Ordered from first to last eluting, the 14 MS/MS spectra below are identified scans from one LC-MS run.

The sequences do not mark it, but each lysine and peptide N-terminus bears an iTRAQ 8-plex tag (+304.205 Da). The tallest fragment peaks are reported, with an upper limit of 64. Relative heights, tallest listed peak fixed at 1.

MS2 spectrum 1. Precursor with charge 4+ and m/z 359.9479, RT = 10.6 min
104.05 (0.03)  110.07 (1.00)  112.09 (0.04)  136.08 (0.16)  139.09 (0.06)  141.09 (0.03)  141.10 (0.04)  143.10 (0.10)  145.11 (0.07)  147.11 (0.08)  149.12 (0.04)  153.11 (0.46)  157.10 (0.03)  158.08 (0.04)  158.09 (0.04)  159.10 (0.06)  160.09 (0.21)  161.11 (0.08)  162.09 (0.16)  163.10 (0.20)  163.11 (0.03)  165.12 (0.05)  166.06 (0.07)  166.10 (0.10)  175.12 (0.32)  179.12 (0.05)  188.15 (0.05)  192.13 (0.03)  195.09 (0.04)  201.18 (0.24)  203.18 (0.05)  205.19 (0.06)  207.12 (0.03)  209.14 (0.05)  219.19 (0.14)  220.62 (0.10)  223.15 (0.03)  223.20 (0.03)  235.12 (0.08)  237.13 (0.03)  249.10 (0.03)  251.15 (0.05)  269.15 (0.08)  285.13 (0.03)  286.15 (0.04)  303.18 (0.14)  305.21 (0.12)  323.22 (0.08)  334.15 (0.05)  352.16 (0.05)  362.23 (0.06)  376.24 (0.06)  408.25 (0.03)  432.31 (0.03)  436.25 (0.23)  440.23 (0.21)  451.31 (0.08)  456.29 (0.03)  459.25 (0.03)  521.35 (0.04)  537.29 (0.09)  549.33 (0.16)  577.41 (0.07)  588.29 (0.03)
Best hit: MLHVDPHQR (confidence 99%)
Peak labels: 104.05 = immonium M, 110.07 = immonium H, 112.09 = immonium R-NH3, 158.09 = y1-NH3, 175.12 = y1, 220.62 = y3 2+, 269.15 = y4 2+, 286.15 = y2-NH3, 303.18 = y2, 305.21 = whole tag, 352.16 = int HVD, 408.25 = a1, 436.25 = b1, 440.23 = y3, 521.35 = a2, 537.29 = y4, 549.33 = b2

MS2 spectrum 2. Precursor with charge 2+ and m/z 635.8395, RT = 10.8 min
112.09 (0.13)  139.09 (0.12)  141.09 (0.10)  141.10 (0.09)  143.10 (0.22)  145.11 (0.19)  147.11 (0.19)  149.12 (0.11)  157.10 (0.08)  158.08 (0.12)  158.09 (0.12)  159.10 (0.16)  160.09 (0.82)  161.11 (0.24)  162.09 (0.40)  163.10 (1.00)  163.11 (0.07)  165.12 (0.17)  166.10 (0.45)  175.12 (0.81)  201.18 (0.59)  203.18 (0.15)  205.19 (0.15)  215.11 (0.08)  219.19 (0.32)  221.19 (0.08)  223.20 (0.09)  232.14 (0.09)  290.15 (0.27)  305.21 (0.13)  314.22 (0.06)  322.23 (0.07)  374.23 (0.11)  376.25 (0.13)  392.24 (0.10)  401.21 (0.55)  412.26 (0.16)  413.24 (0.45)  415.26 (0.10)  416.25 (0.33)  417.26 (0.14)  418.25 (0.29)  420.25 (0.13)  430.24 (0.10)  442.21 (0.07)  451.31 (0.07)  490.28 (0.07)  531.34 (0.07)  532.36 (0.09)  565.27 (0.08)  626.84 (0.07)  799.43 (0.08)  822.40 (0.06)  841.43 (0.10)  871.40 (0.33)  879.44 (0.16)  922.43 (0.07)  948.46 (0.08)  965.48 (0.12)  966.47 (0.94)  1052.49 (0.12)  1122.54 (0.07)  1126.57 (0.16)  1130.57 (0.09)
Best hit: SGGTVTTMGR (confidence 90%)
Organism: Acanthochromis polyacanthus
Peak labels: 112.09 = immonium R-NH3, 158.09 = y1-NH3, 175.12 = y1, 215.11 = y2-NH3, 232.14 = y2, 305.21 = whole tag, 392.24 = b1, 565.27 = y5, 626.84 = precursor-H2O 2+, 822.40 = y8, 879.44 = y9

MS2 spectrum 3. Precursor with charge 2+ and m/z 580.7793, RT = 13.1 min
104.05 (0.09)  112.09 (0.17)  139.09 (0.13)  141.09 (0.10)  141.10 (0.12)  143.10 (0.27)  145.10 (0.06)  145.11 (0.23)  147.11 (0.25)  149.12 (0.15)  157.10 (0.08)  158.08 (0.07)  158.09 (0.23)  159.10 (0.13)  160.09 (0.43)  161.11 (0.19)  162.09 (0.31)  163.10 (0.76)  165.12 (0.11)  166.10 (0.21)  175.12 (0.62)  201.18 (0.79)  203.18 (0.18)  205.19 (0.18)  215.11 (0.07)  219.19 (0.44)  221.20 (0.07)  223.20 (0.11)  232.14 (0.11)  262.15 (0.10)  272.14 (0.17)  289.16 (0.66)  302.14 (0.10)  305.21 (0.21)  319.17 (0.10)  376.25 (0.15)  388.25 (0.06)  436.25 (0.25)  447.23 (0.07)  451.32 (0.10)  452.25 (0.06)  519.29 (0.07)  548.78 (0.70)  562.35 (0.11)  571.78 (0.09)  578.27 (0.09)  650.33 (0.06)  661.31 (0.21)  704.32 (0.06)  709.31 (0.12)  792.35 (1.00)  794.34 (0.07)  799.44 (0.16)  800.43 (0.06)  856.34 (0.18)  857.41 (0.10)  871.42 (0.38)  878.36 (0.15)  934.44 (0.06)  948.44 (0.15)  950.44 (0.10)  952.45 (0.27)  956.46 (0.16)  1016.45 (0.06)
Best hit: M[Oxidation]MMQSGR (confidence 85%); alternatively MM[Oxidation]MQSGR (confidence 5%)
The peaks do not settle the modification site.
Peak labels for the leading candidate: 104.05 = immonium M, 112.09 = immonium R-NH3, 158.09 = y1-NH3, 175.12 = y1, 215.11 = y2-NH3, 232.14 = y2, 302.14 = y3-NH3, 305.21 = whole tag, 319.17 = y3, 447.23 = y4, 452.25 = b1, 519.29 = b2-CH4SO, 548.78 = precursor-CH4SO 2+, 578.27 = y5, 650.33 = b3-CH4SO, 709.31 = y6

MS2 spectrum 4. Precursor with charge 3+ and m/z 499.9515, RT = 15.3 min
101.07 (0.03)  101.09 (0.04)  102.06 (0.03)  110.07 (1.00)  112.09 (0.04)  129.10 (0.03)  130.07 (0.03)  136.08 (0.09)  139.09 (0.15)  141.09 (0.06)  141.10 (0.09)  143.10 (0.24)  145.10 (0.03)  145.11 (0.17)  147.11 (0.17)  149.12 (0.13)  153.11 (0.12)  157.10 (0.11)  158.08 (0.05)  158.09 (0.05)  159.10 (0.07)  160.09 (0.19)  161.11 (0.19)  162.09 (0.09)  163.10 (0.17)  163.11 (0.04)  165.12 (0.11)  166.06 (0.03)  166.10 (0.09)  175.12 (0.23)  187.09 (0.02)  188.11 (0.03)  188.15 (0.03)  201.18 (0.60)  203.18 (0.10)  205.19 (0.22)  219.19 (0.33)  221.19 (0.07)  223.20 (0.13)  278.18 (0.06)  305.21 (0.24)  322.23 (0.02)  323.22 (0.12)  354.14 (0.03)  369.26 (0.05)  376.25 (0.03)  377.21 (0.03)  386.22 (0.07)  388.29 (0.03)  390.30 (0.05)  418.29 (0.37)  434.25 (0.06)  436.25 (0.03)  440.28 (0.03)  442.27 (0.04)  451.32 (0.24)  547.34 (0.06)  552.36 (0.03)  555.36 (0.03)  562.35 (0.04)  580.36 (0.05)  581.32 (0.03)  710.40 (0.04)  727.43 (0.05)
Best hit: IHTDFEK (confidence 90%)
Peak labels: 102.06 = immonium E, 110.07 = immonium H, 278.18 = b2 2+, 305.21 = whole tag, 354.14 = int HTD, 377.21 = b4-H2O 2+, 386.22 = b4 2+, 390.30 = a1, 418.29 = b1, 451.32 = y1, 562.35 = y2-H2O, 580.36 = y2, 710.40 = y3-NH3

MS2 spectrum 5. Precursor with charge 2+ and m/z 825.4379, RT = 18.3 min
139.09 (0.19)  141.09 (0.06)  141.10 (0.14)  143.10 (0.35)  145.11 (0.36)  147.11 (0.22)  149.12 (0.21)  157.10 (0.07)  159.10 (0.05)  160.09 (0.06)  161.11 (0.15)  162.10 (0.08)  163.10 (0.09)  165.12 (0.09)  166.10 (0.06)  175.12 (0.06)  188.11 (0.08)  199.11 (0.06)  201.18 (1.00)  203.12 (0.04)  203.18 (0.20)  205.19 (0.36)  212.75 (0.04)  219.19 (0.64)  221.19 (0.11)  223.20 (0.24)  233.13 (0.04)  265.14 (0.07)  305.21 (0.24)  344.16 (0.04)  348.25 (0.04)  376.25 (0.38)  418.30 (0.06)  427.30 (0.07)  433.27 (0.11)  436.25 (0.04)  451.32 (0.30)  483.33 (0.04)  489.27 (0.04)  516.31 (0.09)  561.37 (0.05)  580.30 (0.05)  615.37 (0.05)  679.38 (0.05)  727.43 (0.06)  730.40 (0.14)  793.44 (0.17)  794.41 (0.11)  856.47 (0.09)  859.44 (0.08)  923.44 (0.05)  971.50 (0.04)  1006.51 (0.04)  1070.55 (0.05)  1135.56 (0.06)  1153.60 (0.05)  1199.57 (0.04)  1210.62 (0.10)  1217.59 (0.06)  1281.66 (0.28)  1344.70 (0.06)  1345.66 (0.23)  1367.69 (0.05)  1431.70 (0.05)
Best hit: AGM[Oxidation]VDEFEK (confidence 99%)
Peak labels: 305.21 = whole tag, 348.25 = a1, 376.25 = b1, 433.27 = b2, 451.32 = y1, 516.31 = b3-CH4SO, 580.30 = b3, 615.37 = b4-CH4SO, 679.38 = b4, 727.43 = y3, 730.40 = b5-CH4SO, 793.44 = precursor-CH4SO 2+, 794.41 = b5, 856.47 = y4, 859.44 = b6-CH4SO, 923.44 = b6, 971.50 = y5, 1006.51 = b7-CH4SO, 1070.55 = y6, 1153.60 = y7-CH4SO, 1199.57 = b8, 1210.62 = y8-CH4SO, 1217.59 = y7

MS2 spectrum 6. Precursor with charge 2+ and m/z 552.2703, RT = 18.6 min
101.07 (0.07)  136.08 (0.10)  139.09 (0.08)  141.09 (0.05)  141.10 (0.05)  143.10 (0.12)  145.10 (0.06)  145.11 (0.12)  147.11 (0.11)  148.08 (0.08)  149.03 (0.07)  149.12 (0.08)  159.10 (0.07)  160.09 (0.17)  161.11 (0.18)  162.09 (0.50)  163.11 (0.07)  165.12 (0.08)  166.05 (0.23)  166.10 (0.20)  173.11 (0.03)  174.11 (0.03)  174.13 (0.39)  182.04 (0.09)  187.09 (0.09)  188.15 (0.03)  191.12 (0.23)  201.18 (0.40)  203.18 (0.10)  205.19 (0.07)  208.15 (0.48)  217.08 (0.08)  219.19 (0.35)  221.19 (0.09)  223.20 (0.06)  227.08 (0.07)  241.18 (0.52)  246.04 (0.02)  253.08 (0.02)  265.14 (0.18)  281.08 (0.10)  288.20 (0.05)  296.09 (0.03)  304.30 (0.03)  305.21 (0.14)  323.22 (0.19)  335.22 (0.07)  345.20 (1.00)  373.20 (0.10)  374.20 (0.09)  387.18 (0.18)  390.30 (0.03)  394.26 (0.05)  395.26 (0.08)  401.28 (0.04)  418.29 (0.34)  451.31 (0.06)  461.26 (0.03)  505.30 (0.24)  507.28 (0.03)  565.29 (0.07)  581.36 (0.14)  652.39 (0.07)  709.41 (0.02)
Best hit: LYAGNDM[Oxidation] (confidence 90%)
Organism: Acanthochromis polyacanthus
Peak labels: 136.08 = immonium Y, 166.05 = y1, 217.08 = y2-CH4SO, 281.08 = y2, 305.21 = whole tag, 390.30 = a1, 418.29 = b1, 581.36 = b2, 652.39 = b3, 709.41 = b4

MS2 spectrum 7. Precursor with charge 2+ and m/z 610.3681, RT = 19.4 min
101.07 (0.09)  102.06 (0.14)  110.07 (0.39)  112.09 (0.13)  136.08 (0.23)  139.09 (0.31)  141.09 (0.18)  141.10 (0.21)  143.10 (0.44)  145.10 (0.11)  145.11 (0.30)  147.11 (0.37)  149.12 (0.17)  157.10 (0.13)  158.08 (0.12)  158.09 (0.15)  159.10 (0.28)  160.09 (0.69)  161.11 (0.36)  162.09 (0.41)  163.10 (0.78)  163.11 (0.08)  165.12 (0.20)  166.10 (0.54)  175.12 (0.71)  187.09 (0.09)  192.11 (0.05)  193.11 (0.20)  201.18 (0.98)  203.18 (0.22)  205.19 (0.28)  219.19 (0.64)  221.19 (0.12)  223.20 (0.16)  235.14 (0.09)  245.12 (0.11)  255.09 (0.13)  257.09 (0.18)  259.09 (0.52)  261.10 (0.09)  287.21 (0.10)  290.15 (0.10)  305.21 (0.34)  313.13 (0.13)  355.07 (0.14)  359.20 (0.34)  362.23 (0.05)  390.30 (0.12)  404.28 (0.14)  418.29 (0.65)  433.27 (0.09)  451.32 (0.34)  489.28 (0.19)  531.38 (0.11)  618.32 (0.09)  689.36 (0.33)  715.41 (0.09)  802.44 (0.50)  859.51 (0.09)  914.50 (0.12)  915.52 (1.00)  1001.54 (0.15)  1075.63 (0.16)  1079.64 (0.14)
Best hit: LIAEGAVSR (confidence 99%)
Organism: Acanthochromis polyacanthus
Peak labels: 102.06 = immonium E, 112.09 = immonium R-NH3, 158.09 = y1-NH3, 175.12 = y1, 245.12 = y2-NH3, 305.21 = whole tag, 390.30 = a1, 418.29 = b1, 489.28 = y5, 531.38 = b2, 618.32 = y6, 689.36 = y7, 802.44 = y8

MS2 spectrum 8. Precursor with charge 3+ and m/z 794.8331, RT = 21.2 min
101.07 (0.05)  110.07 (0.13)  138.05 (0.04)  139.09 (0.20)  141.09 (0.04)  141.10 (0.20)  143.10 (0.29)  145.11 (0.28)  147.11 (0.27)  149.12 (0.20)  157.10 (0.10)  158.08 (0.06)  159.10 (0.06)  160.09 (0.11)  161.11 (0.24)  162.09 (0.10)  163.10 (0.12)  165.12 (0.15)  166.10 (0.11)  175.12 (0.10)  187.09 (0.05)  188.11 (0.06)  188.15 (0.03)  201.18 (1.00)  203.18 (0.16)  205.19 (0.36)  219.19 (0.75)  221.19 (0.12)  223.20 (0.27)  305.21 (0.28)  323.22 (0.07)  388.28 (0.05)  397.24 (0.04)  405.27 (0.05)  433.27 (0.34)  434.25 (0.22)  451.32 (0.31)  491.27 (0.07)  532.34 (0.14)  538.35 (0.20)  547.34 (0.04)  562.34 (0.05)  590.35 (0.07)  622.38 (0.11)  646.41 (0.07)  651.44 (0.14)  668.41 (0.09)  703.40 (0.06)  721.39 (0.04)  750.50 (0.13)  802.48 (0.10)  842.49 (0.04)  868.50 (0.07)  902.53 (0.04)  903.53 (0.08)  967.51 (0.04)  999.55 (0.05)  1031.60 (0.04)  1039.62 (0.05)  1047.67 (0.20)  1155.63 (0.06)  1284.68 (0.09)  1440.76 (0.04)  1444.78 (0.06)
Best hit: QVGNVTKPTVVISK (confidence 99%)
Organism: Acanthochromis polyacanthus
Peak labels: 101.07 = immonium Q, 305.21 = whole tag, 397.24 = int PTVV, 405.27 = a1, 433.27 = b1, 451.32 = y1, 532.34 = b2, 538.35 = y2, 651.44 = y3, 668.41 = b7 2+, 703.40 = b4, 750.50 = y4, 802.48 = b5, 903.53 = b6, 1047.67 = y7

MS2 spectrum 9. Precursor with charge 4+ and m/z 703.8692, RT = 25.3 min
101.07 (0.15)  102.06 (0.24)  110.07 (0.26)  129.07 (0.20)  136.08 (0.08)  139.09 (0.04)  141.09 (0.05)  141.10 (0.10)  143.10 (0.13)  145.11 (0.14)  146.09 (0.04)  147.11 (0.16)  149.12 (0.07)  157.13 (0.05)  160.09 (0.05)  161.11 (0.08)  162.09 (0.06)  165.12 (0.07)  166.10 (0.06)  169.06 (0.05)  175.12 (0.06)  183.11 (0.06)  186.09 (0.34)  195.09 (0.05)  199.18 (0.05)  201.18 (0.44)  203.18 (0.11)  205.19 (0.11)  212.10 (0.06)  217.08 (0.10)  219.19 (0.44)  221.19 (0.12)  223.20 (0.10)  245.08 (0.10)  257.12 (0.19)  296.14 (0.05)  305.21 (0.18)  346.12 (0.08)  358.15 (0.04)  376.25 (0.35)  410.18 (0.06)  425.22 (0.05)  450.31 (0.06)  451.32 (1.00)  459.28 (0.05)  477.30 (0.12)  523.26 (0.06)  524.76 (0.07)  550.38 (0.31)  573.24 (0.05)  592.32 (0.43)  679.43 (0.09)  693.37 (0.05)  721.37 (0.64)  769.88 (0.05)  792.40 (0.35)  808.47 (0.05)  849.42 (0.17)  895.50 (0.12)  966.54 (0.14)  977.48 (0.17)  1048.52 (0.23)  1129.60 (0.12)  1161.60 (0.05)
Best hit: ATDEAGQALLNTGHYASEEVK (confidence 99%)
Organism: Acanthochromis polyacanthus
Peak labels: 101.07 = immonium Q, 102.06 = immonium E, 110.07 = immonium H, 129.07 = int AG, 136.08 = immonium Y, 186.09 = int GQ, 195.09 = int GH, 217.08 = int TD, 245.08 = int DE, 257.12 = int AGQ, 296.14 = int TGH, 305.21 = whole tag, 346.12 = int TDE, 358.15 = int GHY, 376.25 = b1, 410.18 = int NTGH, 451.32 = y1, 459.28 = b2-H2O, 477.30 = b2, 550.38 = y2, 592.32 = b3, 679.43 = y3, 693.37 = a4, 721.37 = b4, 769.88 = y11 2+, 792.40 = b5, 808.47 = y4, 849.42 = b6, 895.50 = y5, 966.54 = y6, 977.48 = b7, 1048.52 = b8, 1129.60 = y7, 1161.60 = b9

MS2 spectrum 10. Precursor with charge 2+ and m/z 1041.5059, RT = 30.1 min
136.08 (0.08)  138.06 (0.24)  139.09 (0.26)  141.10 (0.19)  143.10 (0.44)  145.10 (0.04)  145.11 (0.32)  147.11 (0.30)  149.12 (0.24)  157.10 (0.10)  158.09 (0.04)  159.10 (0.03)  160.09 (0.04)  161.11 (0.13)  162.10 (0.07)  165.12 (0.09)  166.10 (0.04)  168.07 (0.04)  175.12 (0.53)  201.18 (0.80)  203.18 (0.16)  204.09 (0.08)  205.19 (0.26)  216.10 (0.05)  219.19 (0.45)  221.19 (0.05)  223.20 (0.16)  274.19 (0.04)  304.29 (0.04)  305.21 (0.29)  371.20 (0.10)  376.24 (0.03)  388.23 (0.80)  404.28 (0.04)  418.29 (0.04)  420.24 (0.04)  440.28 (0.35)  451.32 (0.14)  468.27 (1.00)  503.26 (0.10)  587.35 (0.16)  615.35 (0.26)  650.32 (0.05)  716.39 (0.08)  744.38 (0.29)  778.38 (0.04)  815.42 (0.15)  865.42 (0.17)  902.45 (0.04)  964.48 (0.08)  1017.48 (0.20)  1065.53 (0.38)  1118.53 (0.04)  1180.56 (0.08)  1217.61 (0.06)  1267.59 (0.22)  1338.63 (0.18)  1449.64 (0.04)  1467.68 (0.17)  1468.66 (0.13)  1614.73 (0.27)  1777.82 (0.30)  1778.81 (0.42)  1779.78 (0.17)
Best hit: YFEASDTVSQFDNVR (confidence 99%)
Organism: Acanthochromis polyacanthus
Peak labels: 136.08 = immonium Y, 158.09 = y1-NH3, 175.12 = y1, 216.10 = int SQ, 274.19 = y2, 305.21 = whole tag, 371.20 = y3-NH3, 388.23 = y3, 440.28 = a1, 468.27 = b1, 503.26 = y4, 587.35 = a2, 615.35 = b2, 650.32 = y5, 716.39 = a3, 744.38 = b3, 778.38 = y6, 815.42 = b4, 865.42 = y7, 902.45 = b5, 964.48 = y8, 1017.48 = b6, 1065.53 = y9, 1118.53 = b7, 1180.56 = y10, 1217.61 = b8, 1267.59 = y11, 1338.63 = y12, 1467.68 = y13, 1614.73 = y14

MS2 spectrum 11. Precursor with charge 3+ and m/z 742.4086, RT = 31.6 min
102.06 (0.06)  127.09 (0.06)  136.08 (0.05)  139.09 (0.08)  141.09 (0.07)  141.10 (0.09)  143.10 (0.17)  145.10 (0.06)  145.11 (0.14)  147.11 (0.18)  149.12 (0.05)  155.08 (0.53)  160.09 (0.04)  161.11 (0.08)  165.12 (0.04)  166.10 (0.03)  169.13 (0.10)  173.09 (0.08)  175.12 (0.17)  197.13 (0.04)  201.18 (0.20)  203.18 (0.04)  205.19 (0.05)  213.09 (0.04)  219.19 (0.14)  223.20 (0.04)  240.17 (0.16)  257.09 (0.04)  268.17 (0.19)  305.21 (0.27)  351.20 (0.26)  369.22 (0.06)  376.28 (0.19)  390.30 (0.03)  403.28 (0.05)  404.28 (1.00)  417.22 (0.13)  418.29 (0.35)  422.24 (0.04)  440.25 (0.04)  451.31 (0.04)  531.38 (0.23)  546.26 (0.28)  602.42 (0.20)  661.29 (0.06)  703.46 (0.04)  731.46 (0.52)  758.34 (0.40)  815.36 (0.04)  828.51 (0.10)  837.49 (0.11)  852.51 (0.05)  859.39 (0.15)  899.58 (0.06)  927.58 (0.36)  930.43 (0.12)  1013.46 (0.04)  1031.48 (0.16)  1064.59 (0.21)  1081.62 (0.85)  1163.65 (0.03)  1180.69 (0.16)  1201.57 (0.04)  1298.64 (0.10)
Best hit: LLAEPVPGITATPDEGNAR (confidence 99%)
Organism: Acanthochromis polyacanthus
Peak labels: 102.06 = immonium E, 175.12 = y1, 268.17 = int PGI, 305.21 = whole tag, 351.20 = int PVPG, 390.30 = a1, 417.22 = y4, 418.29 = b1, 440.25 = int PGITA, 531.38 = b2, 546.26 = y5, 602.42 = b3, 661.29 = y6, 703.46 = a4, 731.46 = b4, 758.34 = y7, 828.51 = b5, 859.39 = y8, 899.58 = a6, 927.58 = b6, 930.43 = y9, 1013.46 = y10-H2O, 1031.48 = y10, 1201.57 = y12, 1298.64 = y13

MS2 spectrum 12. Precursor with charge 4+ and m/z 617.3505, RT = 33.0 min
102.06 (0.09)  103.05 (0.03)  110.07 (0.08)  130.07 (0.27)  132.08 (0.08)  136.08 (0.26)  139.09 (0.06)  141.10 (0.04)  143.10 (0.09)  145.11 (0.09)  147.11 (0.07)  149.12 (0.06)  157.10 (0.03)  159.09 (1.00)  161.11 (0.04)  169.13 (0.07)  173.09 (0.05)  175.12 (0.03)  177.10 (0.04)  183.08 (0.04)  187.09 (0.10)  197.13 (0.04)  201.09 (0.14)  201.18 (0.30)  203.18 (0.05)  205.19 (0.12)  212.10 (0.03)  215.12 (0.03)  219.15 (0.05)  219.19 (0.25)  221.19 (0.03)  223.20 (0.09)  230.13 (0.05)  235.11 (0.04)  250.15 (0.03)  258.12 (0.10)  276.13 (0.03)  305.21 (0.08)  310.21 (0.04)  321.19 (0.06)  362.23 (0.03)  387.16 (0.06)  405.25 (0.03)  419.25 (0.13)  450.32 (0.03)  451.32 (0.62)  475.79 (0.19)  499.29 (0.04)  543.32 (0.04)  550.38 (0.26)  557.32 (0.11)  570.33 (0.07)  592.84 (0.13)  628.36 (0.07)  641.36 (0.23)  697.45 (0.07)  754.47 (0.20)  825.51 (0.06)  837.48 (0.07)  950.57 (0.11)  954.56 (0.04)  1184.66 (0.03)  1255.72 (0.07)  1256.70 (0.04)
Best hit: GHAAPVLYAAWAEAGFVK (confidence 99%)
Organism: Acanthochromis polyacanthus
Peak labels: 102.06 = immonium E, 110.07 = immonium H, 136.08 = immonium Y, 159.09 = immonium W, 169.13 = int PV-CO, 173.09 = int AE-CO, 183.08 = int AE-H2O, 197.13 = int PV, 201.09 = int AE, 230.13 = int AW-CO, 235.11 = int YA, 250.15 = b2 2+, 258.12 = int AW, 276.13 = int AGF, 305.21 = whole tag, 310.21 = int PVL, 321.19 = b4 2+, 362.23 = b1, 387.16 = int WAE, 419.25 = b6 2+, 451.32 = y1, 475.79 = b7 2+, 499.29 = b2, 550.38 = y2, 557.32 = b8 2+, 570.33 = b3, 592.84 = b9 2+, 628.36 = b10 2+, 641.36 = b4, 697.45 = y3, 754.47 = y4, 825.51 = y5, 837.48 = b6, 950.57 = b7, 954.56 = y6, 1184.66 = b9, 1255.72 = b10

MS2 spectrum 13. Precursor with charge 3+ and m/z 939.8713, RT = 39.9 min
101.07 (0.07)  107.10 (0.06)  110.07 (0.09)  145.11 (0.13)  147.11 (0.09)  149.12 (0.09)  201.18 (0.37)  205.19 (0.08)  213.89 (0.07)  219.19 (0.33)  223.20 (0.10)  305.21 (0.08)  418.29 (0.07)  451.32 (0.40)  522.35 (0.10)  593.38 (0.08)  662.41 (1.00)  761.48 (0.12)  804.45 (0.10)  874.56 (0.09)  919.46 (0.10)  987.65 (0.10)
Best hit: DRLDDILNDLQSQILVPNK (confidence 90%)
Organism: Acanthochromis polyacanthus
Peak labels: 101.07 = immonium Q, 305.21 = whole tag, 451.32 = y1, 662.41 = y3, 761.48 = y4, 804.45 = b4, 874.56 = y5, 987.65 = y6

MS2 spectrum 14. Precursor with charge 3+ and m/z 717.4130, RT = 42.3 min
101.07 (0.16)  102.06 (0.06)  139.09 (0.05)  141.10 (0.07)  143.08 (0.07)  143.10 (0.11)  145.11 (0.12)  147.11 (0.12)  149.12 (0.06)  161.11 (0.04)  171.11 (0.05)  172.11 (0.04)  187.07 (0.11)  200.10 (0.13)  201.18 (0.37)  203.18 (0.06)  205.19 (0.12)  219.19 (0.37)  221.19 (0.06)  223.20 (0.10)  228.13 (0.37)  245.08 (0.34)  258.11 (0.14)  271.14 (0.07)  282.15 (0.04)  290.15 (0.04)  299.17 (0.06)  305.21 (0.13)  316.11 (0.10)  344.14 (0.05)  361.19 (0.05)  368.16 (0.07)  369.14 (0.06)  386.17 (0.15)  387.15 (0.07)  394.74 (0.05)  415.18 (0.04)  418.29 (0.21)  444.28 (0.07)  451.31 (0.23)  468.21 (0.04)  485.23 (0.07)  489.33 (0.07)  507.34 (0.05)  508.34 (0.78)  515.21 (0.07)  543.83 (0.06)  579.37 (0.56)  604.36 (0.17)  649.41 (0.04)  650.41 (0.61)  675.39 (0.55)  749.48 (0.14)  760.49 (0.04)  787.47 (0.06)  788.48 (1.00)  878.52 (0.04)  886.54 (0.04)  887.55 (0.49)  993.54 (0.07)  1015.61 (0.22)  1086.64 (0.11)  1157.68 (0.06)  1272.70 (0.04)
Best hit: IADAIVQAADEVAAGK (confidence 99%)
Organism: Acanthochromis polyacanthus
Peak labels: 101.07 = immonium Q, 102.06 = immonium E, 143.08 = int AA, 171.11 = int VA, 172.11 = int QA-CO, 187.07 = int AD, 200.10 = int QA, 228.13 = int VQ, 245.08 = int DE, 258.11 = int ADA, 271.14 = int QAA, 299.17 = int VQA, 305.21 = whole tag, 316.11 = int ADE, 344.14 = int DEV, 386.17 = int QAAD, 387.15 = int AADE, 415.18 = int ADEV, 418.29 = b1, 451.31 = y1, 489.33 = b2, 508.34 = y2, 579.37 = y3, 604.36 = b3, 650.41 = y4, 675.39 = b4, 749.48 = y5, 760.49 = a5, 788.48 = b5, 878.52 = y6, 887.55 = b6, 993.54 = y7, 1015.61 = b7, 1086.64 = b8, 1157.68 = b9, 1272.70 = b10

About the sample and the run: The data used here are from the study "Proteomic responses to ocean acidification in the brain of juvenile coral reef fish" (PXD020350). Species: Acanthochromis polyacanthus. The study examines how elevated CO2 (short-term, long-term developmental and inter-generational exposure) affects the brain proteome of 5-week-old juvenile spiny damselfish whose parents were either behaviourally sensitive or tolerant to elevated CO2. Pools of three brains per treatment and parental phenotype were labelled with iTRAQ 8-plex, giving two experiments (two family lines) each mixing four CO2 treatments for two parental phenotypes. Conditions of this sample: material: whole brain; time: juvenile, 5 weeks old; extract: protein, tryptic peptides, SCX fractionated; mixed channels: control and elevated CO2 (short-term, long-term, inter-generational) for sensitive and tolerant parental phenotypes. Digestion: trypsin. MS/MS acquired on Q Exactive HF.